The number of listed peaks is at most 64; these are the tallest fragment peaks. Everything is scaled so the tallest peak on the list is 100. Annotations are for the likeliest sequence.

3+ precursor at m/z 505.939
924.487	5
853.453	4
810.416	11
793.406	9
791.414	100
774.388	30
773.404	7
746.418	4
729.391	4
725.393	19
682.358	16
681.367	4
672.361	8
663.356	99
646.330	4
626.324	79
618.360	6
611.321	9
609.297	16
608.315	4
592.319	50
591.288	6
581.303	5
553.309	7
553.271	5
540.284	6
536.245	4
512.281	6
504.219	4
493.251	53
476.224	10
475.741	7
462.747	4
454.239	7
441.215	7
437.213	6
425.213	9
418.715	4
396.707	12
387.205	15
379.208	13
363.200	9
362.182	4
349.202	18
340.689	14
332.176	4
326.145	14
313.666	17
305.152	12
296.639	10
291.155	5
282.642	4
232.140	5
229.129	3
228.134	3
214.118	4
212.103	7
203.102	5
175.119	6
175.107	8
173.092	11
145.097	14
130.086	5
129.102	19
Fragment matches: 145.097 (a2), 173.092 (b2), 175.119 (y1), 212.103 (PN internal), 214.118 (NV internal), 228.134 (VQ internal), 232.140 (y2), 305.152 (b6-NH3²⁺), 313.666 (b6²⁺), 326.145 (PNN internal), 362.182 (y3-NH3), 363.200 (b7²⁺), 379.208 (y3), 418.715 (b8-NH3²⁺), 425.213 (PNNV internal), 454.239 (b9-NH3²⁺), 462.747 (b9²⁺), 476.224 (y4-NH3), 493.251 (y4), 512.281 (b5), 553.271 (PNNVQ internal), 592.319 (y5), 608.315 (y11²⁺), 609.297 (b6-NH3), 626.324 (b6), 646.330 (y6-NH3), 663.356 (y6), 672.361 (y12²⁺), 725.393 (b7), 774.388 (y7-NH3), 791.414 (y7), 853.453 (b8), 924.487 (b9)
Putative peptide: TAKPNNVQAVNFGR
Confidence: 0.99
Mods: none; Formula: C65H106N22O20; Monoisotopic mass: 1514.7954 Da; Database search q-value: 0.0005; Measured neutral mass: 1514.795 Da; Order not shown by the fragments: T1-A2, P4-N5
Probable co-eluting peptide: TTQAAVM(+15.99)FK [z=2] - 203.102 (b2), 441.215 (y3), 540.284 (y4), 611.321 (y5), 682.358 (y6), 810.416 (y7)

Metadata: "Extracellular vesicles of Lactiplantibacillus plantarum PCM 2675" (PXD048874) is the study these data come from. Proteins carried in extracellular vesicles of the probiotic Lactiplantibacillus plantarum PCM 2675 were identified by shotgun proteomics. Vesicles were isolated from cells grown on MRS agar, and two biological replicates were analysed; there is no comparison group in this dataset. Experimental condition: organism: Lactiplantibacillus plantarum; strain: PCM 2675; material: extracellular vesicles; medium: MRS agar. The protease here was trypsin. For these measurements the instrument was Q Exactive HF.